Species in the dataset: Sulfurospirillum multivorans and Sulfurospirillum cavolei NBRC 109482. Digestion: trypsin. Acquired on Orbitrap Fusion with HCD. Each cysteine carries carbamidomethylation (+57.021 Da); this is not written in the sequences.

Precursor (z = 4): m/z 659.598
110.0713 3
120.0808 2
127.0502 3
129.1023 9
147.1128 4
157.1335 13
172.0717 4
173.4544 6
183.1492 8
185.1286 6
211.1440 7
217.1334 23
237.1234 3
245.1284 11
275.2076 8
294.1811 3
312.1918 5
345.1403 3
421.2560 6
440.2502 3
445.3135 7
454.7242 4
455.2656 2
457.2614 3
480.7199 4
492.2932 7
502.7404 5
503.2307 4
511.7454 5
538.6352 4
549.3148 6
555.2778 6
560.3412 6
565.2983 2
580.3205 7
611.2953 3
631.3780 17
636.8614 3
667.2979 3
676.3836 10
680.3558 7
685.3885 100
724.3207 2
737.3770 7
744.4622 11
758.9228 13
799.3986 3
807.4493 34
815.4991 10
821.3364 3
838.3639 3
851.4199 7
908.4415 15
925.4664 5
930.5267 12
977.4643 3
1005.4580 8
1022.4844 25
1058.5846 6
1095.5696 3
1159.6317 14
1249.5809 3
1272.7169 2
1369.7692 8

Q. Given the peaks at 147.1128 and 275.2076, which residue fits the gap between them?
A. The peaks are 128.0948 apart, matching lysine (K) with residue mass 128.0950.

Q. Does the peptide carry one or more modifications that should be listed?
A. No, none to report.

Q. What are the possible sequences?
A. AIVHAGMGNGNPFPLTQDALADAVKK, firm, 99%

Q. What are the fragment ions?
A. 110.0713 is immonium H, 120.0808 is immonium F, 129.1023 is y1-H2O, 147.1128 is y1, 157.1335 is a2, 172.0717 is internal-GN, 183.1492 is internal-PL-CO, 185.1286 is b2, 211.1440 is internal-PL, 217.1334 is internal-PF-CO, 245.1284 is internal-PF, 275.2076 is y2, 294.1811 is internal-PLT-H2O, 312.1918 is internal-PLT, 345.1403 is internal-TQD, 421.2560 is b4, 440.2502 is internal-PLTQ, 445.3135 is y4, 454.7242 is b10++, 455.2656 is internal-PFPL, 457.2614 is y13+++, 492.2932 is b5, 502.7404 is b11-H2O++, 503.2307 is b11-NH3++, 511.7454 is b11++, 538.6352 is y15+++, 549.3148 is b6, 555.2778 is internal-PLTQD, 560.3412 is y5, 580.3205 is y11++, 631.3780 is y6, 636.8614 is y12++, 676.3836 is y13-H2O++, 680.3558 is b7, 685.3885 is y13++, 737.3770 is b8, 744.4622 is y7, 758.9228 is y14++, 807.4493 is y15++, 815.4991 is y8, 851.4199 is b9, 908.4415 is b10, 930.5267 is y9, 1005.4580 is b11-NH3, 1022.4844 is b11, 1058.5846 is y10, 1159.6317 is y11, 1249.5809 is b13-NH3, 1272.7169 is y12, 1369.7692 is y13